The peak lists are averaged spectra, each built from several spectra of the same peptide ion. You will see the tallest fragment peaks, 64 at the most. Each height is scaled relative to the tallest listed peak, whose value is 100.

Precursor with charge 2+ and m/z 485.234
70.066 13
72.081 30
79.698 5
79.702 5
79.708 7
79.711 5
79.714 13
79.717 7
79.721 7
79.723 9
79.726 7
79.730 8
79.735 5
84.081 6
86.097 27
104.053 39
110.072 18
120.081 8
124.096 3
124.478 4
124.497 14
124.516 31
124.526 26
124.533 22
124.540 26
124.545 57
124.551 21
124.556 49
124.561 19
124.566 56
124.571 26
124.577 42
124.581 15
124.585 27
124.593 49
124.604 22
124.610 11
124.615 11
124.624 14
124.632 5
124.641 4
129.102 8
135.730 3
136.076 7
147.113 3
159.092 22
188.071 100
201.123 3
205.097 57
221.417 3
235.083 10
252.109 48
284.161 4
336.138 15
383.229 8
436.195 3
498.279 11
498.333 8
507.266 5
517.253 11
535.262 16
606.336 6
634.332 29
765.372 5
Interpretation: NHPSVVMW, probability 99%
Modified residues: none
Explained intensity: 29%
Source protein: Beta-glucuronidase (uidA, P05804)
Protein's organism: Escherichia coli
Peaks accounted for: 205.097 (y1+), 336.138 (y2+), 252.109 (b2+), 436.195 (b4+), 535.262 (b5+), 634.332 (b6+), 765.372 (b7+), 235.083 (b2-NH3+), 517.253 (b5-H2O+), 507.266 (a5+), 606.336 (a6+), 284.161 (int PSV), 383.229 (int PSVV), 70.066 (immonium P), 72.081 (immonium V), 104.053 (immonium M), 110.072 (immonium H), 159.092 (immonium W)

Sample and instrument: Sample source (organism): Escherichia coli. How were the ions fragmented? By HCD.